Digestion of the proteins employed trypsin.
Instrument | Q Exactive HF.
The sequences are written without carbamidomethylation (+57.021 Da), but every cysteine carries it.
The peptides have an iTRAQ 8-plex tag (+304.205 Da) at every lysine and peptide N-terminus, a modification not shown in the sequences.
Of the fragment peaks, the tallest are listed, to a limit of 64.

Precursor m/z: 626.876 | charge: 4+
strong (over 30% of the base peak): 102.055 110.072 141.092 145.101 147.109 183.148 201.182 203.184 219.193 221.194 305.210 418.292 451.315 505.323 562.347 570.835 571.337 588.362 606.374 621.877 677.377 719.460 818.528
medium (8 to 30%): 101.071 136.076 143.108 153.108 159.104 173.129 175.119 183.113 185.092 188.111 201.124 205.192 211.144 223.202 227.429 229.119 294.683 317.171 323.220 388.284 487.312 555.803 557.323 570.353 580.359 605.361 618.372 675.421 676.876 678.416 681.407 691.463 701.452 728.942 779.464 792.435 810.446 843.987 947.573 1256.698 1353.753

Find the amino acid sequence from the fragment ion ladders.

Given a precursor m/z of 626.876 and a charge of 4+, the neutral mass equals 2503.475 Da.

y series | from C-terminus | start H2O + H+ (19.018):
y1 451.315: +432.297 = K(+304.21)
y2 580.359: +129.044 = E
y3 681.407: +101.048 = T
y4 810.446: +129.039 = E
The whole peptide (MH+) lies 1694.04 above the last y ion, matching a gap, left open

b-ion series, N-terminus onward, starting at 1.007 (a proton):
b1 418.292: +417.285 = L/I with the terminal +304.21
b2 505.323: +87.031 = S
b3 606.374: +101.051 = T
b4 719.460: +113.086 = L/I
b5 818.528: +99.068 = V
b6 947.573: +129.045 = E

b 947.573 plus y 810.446 differs from the neutral mass plus two protons by 747.47 = a gap, left open

Reading, N- to C-terminus: LSTLVE[gap 747.47]ETEK (unresolved stretches are given as masses). L is written for L/I.

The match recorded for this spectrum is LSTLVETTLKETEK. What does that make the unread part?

Gap 747.47 -> TTLK[iTRAQ8plex] (747.480)
The whole peptide comes to 2503.488 Da, against 2503.475 measured.

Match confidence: 0.99
Explained peaks:
606.374 b3
588.362 b3-H2O
418.292 b1
719.460 b4
451.315 y1
305.210 intact tag
102.055 E immonium
818.528 b5
562.347 y2-H2O
505.323 b2
621.877 y5++
487.312 b2-H2O
701.452 b4-H2O
681.407 y3
810.446 y4
947.573 b6
580.359 y2
678.416 y6++
779.464 y8++
728.942 y7++
843.987 y9++
792.435 y4-H2O
691.463 a4